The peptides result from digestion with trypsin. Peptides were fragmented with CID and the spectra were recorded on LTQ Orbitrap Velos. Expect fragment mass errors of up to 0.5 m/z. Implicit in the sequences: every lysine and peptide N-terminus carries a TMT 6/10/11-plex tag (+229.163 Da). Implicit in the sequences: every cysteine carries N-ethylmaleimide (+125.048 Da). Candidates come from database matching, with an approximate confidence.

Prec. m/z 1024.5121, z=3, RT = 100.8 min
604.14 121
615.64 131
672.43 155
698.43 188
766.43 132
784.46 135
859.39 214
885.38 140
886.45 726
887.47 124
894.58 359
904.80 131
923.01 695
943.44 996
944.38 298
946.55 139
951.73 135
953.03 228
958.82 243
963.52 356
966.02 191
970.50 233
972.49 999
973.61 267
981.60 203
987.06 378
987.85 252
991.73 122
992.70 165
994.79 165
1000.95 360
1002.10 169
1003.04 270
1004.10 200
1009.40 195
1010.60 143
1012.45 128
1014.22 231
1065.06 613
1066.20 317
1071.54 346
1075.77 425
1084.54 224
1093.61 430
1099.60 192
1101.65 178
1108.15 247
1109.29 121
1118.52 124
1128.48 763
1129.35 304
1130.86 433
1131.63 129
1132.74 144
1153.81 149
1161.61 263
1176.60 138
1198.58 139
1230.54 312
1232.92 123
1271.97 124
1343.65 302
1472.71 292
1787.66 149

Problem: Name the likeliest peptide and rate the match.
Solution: LQEALDAEMLEDEAGVGGAGPGGACK, 99%

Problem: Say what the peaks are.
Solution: b16 2+ (972.49), y7 (943.44), y10 (1128.48), y6 (886.45), b15 2+ (923.01), b19 2+ (1065.06), b20 2+ (1093.61), y18 2+ (987.06), b17 2+ (1000.95), b14 2+ (894.58), b16-H2O 2+ (963.52), y9 (1071.54), b9 (1230.54), y10 M+1 (1129.35), b10 (1343.65), y7 M+1 (944.38), b11 (1472.71), b22-H2O 2+ (1161.61), b7 (970.50), b20-H2O 2+ (1084.54), b13 2+ (859.39), b8 (1099.60), b10 2+ (672.43), b14-H2O 2+ (885.38), b5 (784.46), b5-H2O (766.43), y6 M+1 (887.47), y2 (604.14)

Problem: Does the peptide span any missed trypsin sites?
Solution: No.